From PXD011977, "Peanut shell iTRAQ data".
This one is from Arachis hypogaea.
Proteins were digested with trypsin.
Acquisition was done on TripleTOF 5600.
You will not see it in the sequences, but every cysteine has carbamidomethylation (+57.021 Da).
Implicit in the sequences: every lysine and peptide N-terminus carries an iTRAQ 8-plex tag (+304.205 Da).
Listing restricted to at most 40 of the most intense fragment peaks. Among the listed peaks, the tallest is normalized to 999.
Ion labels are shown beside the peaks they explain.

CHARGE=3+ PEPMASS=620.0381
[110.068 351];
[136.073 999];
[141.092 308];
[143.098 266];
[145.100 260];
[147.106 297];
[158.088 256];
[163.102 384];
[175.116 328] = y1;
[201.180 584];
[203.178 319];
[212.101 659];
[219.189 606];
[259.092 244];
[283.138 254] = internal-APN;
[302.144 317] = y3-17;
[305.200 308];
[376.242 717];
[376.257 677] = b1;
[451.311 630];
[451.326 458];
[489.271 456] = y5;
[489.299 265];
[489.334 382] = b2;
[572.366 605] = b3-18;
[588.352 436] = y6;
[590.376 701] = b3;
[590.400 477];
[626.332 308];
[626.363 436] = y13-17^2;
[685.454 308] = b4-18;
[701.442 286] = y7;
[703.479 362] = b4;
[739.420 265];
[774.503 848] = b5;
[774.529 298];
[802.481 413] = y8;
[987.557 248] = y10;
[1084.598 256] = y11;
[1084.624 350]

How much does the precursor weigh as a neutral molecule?
In daltons, 1857.092, from (m/z − 1.00728) × 3.

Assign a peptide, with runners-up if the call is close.
1. AITLAPNATIVAVGSR: 0.99

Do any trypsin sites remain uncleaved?
None.

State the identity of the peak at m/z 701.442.
The m/z 701.442 peak is y7, meaning the last 7 residues (IVAVGSR), charge 1+.

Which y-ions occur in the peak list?
y1, y5, y6, y7, y8, y10 and y11.

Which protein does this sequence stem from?
Uncharacterized protein (Ahy_A05g021779, A0A445CYG4), residues 25 to 40.